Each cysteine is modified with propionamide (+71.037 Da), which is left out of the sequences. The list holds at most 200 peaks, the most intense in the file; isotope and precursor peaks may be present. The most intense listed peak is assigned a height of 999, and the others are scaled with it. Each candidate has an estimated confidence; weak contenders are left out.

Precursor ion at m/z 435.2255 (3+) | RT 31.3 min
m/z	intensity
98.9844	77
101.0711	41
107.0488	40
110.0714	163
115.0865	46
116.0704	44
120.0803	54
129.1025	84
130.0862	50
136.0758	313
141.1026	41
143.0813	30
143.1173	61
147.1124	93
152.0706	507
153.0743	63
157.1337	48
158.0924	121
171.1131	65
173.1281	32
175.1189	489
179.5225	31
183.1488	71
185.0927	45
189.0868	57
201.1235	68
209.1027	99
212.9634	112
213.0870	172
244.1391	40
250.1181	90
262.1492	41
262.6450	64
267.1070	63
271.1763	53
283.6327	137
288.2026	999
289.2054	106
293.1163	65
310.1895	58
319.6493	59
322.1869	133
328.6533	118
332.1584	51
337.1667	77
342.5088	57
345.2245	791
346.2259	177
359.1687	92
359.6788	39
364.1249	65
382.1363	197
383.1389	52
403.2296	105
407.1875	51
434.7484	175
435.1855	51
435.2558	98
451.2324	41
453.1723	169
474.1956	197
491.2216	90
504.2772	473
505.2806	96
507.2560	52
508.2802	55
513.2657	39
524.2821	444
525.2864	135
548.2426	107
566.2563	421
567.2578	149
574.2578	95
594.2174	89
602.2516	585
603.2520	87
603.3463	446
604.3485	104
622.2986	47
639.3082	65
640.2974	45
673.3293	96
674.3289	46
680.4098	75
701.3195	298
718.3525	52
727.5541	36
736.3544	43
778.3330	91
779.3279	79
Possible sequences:
1. SRN(+0.98)DQVVTDLR	0.98
Chemical formula: C52H90N18O21; Intensity explained: 38%; Backbone bonds with an ion: 9 of 10; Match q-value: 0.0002; Protein match: Argininosuccinate lyase (ASL, Q3SZJ0); Location: 112-122; Organism: Bos taurus; Observed mass: 1302.655 Da; Order not fixed by the main ion series: S1-R2
Assigned peaks:
immonium Q	101.0711
y1-NH3	158.0924
y1	175.1189
b2	244.1391
y2-NH3	271.1763
y2	288.2026
y2 isotope	289.2054
b5-NH3++	293.1163
b3	359.1687
y3	403.2296
b4	474.1956
y4	504.2772
y4 isotope	505.2806
a5	574.2578
b5	602.2516
b5 isotope	603.2520
y5	603.3463
y5 isotope	604.3485
a6	673.3293
a6 isotope	674.3289
b6	701.3195

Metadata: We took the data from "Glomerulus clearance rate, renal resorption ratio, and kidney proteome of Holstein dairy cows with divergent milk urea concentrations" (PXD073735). Sample: Bos taurus. Enzyme used for proteolysis: trypsin. The data come from Q Exactive HF.